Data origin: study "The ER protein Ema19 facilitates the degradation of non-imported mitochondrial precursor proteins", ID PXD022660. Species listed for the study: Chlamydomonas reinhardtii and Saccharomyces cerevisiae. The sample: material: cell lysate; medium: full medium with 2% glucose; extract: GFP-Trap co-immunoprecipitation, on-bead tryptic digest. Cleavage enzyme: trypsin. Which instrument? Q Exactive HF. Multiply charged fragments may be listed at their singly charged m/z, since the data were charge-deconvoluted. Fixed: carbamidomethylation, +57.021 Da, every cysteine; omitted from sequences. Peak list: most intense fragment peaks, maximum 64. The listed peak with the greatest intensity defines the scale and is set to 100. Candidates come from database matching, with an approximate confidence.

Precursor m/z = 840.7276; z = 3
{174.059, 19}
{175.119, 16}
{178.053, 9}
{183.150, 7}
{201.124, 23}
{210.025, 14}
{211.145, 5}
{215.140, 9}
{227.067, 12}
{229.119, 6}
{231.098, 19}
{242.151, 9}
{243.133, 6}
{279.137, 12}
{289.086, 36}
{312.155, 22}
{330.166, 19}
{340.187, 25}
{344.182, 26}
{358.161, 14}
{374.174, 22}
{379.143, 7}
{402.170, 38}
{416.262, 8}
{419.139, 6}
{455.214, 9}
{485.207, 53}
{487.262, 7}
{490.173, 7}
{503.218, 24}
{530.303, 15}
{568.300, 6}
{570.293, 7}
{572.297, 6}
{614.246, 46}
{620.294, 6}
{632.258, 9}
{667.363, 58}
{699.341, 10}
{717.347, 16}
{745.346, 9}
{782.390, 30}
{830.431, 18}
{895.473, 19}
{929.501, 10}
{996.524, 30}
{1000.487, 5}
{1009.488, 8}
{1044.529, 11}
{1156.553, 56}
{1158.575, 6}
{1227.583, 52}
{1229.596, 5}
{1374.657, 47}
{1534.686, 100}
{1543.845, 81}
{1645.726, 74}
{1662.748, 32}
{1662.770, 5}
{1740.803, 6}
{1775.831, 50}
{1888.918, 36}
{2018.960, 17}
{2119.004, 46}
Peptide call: (+42.01)-MDITELLQCFACTLDHNAAVR
How sure: very strong, 99%
Bond coverage: 18 of 20
Precursor neutral mass: 2519.161 Da
Order taken from the database: A18-V20
Peaks accounted for:
{174.059, 19} (b1)
{175.119, 16} (y1)
{178.053, 9} (n/a)
{183.150, 7} (n/a)
{201.124, 23} (int. DI-28)
{210.025, 14} (n/a)
{211.145, 5} (n/a)
{215.140, 9} (int. IT)
{227.067, 12} (n/a)
{229.119, 6} (int. DI)
{231.098, 19} (int. TE)
{242.151, 9} (int. LQ)
{243.133, 6} (int. EL)
{279.137, 12} (n/a)
{289.086, 36} (b2)
{312.155, 22} (int. DIT-18)
{330.166, 19} (int. DIT)
{340.187, 25} (n/a)
{344.182, 26} (int. ITE)
{358.161, 14} (n/a)
{374.174, 22} (a3)
{379.143, 7} (int. CFA)
{402.170, 38} (b3)
{416.262, 8} (y4)
{419.139, 6} (n/a)
{455.214, 9} (n/a)
{485.207, 53} (b4-18)
{487.262, 7} (n/a)
{490.173, 7} (n/a)
{503.218, 24} (b4)
{530.303, 15} (y5)
{568.300, 6} (n/a)
{570.293, 7} (n/a)
{572.297, 6} (n/a)
{614.246, 46} (b5-18)
{620.294, 6} (n/a)
{632.258, 9} (b5)
{667.363, 58} (y6)
{699.341, 10} (n/a)
{717.347, 16} (a6)
{745.346, 9} (b6)
{782.390, 30} (y7)
{830.431, 18} (n/a)
{895.473, 19} (y8)
{929.501, 10} (n/a)
{996.524, 30} (y9)
{1000.487, 5} (y17-18^2)
{1009.488, 8} (y17^2)
{1044.529, 11} (n/a)
{1156.553, 56} (y10)
{1158.575, 6} (n/a)
{1227.583, 52} (y11)
{1229.596, 5} (n/a)
{1374.657, 47} (y12)
{1534.686, 100} (y13)
{1543.845, 81} (n/a)
{1645.726, 74} (y14-17)
{1662.748, 32} (y14)
{1662.770, 5} (n/a)
{1740.803, 6} (n/a)
{1775.831, 50} (y15)
{1888.918, 36} (y16)
{2018.960, 17} (n/a)
{2119.004, 46} (y18)